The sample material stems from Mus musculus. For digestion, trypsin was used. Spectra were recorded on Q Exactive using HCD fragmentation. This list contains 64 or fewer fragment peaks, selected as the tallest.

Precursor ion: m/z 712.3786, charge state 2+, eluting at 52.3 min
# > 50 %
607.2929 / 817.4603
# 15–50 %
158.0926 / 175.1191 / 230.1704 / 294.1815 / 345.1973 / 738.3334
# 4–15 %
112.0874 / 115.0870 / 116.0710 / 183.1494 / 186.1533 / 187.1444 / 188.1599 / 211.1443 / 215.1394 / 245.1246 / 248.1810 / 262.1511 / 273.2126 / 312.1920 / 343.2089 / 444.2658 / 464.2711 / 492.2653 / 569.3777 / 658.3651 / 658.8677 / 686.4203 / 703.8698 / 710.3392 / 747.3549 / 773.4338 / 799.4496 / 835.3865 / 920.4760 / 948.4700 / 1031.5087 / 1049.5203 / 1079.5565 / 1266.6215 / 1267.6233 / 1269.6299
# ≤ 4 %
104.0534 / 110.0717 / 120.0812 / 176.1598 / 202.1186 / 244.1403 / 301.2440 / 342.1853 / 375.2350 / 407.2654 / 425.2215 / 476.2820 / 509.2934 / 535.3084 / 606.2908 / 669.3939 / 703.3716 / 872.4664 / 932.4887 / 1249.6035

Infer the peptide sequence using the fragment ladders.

Precursor at m/z 712.3786 and 2+, hence neutral mass 1422.743 Da.

From a start of water plus a proton (19.018), the y ions read from the C-terminal end:
y1 175.1191: +156.1013 = R
y2 262.1511: +87.0320 = S
y3 375.2350: +113.0839 = L/I
y4 476.2820: +101.0470 = T
y6 686.4203: +210.1383 = a gap (could be L/I + P, in either order)
y7 817.4603: +131.0400 = M
y8 932.4887: +115.0284 = perhaps D
y9 1079.5565: +147.0678 = F
The gap from the last y ion to the whole peptide (MH+) is 344.19, which corresponds to D with the terminal +229.16

b ladder as read from the N-terminus, with a proton (1.007) as the base:
b1 345.1973: +344.1900 = D with the terminal +229.16
b2 492.2653: +147.0680 = F
b3 607.2929: +115.0276 = perhaps D
b4 738.3334: +131.0405 = M
b5 835.3865: +97.0531 = P
b6 948.4700: +113.0835 = L/I
b7 1049.5203: +101.0503 = T
How far from the last b ion to MH+ minus water? 356.22 = a gap that this step does not resolve

Combined: (+229.16)-DF{115.0276}MPLTLSR. These steps give only the mass of each gap. Each L may be isoleucine.

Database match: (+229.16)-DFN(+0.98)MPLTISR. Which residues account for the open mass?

Gap 115.0276 -> N(+0.98) (115.027)
Calculated mass 1422.738 Da; observed 1422.743 Da.

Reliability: confident
Matched peaks:
ion	m/z
y1+	175.1191
y2+	262.1511
y3+	375.2350
y4+	476.2820
y6+	686.4203
y7+	817.4603
y8+	932.4887
y9+	1079.5565
b1+	345.1973
b2+	492.2653
b3+	607.2929
b4+	738.3334
b5+	835.3865
b6+	948.4700
b7+	1049.5203
y1-NH3+	158.0926
y2-H2O+	244.1403
y2-NH3+	245.1246
y6-NH3+	669.3939
y7-H2O+	799.4496
b7-H2O+	1031.5087
a2+	464.2711
a4+	710.3392
a6+	920.4760
precursor-H2O++	703.3716
precursor-NH3++	703.8698
int PL-CO	183.1494
int LT-CO	187.1444
int PL	211.1443
int LT	215.1394
int PLT-H2O	294.1815
int PLT	312.1920
int MPL	342.1853
Imm-M	104.0534
Imm-R-NH3	112.0874
Imm-F	120.0812
cleaved tag	230.1704